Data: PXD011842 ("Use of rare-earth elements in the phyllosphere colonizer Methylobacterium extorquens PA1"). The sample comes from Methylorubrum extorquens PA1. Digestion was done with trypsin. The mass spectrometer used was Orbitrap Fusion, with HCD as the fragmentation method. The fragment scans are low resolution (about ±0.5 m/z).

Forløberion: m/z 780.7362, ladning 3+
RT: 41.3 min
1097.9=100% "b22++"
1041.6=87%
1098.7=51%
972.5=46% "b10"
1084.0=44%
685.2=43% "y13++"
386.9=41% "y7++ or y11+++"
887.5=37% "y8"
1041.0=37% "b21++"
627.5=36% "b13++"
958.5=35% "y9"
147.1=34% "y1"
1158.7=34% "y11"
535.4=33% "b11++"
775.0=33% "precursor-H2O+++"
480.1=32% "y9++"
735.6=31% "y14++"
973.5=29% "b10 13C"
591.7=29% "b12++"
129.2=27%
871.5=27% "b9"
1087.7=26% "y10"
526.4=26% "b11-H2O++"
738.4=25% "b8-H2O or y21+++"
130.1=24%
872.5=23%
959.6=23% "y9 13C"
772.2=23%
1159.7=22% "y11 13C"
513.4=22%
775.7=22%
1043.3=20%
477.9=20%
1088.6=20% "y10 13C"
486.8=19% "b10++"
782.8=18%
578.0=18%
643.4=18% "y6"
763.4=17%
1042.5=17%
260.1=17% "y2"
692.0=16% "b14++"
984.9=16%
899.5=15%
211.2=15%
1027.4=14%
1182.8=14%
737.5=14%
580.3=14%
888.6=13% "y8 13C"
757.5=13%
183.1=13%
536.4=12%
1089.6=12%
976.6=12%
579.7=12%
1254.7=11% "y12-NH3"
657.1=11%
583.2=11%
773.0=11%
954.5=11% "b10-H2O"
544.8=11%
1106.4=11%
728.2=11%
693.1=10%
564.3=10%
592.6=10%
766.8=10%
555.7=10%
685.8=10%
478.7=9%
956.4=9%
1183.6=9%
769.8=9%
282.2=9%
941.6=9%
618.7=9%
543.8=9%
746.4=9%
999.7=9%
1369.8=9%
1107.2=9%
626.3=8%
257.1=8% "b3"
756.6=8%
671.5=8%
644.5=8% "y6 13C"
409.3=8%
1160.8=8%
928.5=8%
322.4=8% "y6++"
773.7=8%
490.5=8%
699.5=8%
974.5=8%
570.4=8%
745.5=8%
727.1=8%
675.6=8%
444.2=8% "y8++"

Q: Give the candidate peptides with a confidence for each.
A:
- AGQSANRADTPLAEADEGRGLIK 99%

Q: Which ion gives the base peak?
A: You are looking at b22++ at m/z 1097.9, which corresponds to the first 22 residues (AGQSANRADTPLAEADEGRGLI), charge 2+.

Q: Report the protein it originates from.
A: Adenosine 5'-phosphosulfate reductase (cysH, A0A1S1P297), residues 146 to 168.